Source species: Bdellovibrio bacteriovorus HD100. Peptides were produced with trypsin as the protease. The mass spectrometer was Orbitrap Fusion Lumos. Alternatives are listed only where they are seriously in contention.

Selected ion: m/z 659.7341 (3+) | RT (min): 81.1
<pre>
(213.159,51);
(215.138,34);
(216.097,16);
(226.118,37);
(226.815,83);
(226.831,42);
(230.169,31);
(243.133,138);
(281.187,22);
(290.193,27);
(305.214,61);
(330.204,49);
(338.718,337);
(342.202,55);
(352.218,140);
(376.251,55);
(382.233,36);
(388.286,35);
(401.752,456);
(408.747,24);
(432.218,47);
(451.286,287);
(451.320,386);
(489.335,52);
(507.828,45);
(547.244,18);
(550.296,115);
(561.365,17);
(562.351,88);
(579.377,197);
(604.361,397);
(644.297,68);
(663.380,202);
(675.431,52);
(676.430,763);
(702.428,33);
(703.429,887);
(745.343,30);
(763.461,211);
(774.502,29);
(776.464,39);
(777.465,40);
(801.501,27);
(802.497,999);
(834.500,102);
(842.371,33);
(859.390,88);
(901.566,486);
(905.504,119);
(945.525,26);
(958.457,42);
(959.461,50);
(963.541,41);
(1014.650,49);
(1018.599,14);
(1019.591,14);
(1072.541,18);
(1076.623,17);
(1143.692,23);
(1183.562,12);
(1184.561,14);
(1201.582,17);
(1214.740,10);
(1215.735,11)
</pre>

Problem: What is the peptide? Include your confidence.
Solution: {"(tmtpro)-ALDVVVLEASPQK(tmtpro)": "near certain, 99%"}

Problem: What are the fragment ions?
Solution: 451.320 [y1] | 579.377 [y2] | 290.193 [y2^2+] | 676.430 [y3] | 338.718 [y3^2+] | 763.461 [y4] | 382.233 [y4^2+] | 834.500 [y5] | 963.541 [y6] | 1076.623 [y7] | 376.251 [b1] | 489.335 [b2] | 604.361 [b3] | 703.429 [b4] | 802.497 [b5] | 901.566 [b6] | 1014.650 [b7] | 1143.692 [b8] | 1214.740 [b9] | 561.365 [y2-H2O] | 562.351 [y2-NH3] | 330.204 [y3-NH3^2+] | 408.747 [y5-H2O^2+] | 945.525 [y6-H2O] | 675.431 [a4] | 774.502 [a5] | 213.159 [int(VL)] | 215.138 [int(LE-CO)] | 226.118 [int(PQ)] | 243.133 [int(LE)] | 342.202 [int(VLE)] | 305.214 [intact tag] | 1215.735 [b9 isotope]
Likely co-fragmented peptide: (tmtpro)-MNLIEIVNTPDEQR (3+, m/z 659.35): 432.218 [y3] | 547.244 [y4] | 550.296 [b2] | 644.297 [y5] | 663.380 [b3] | 745.343 [y6] | 776.464 [b4] | 859.390 [y7] | 905.504 [b5] | 958.457 [y8]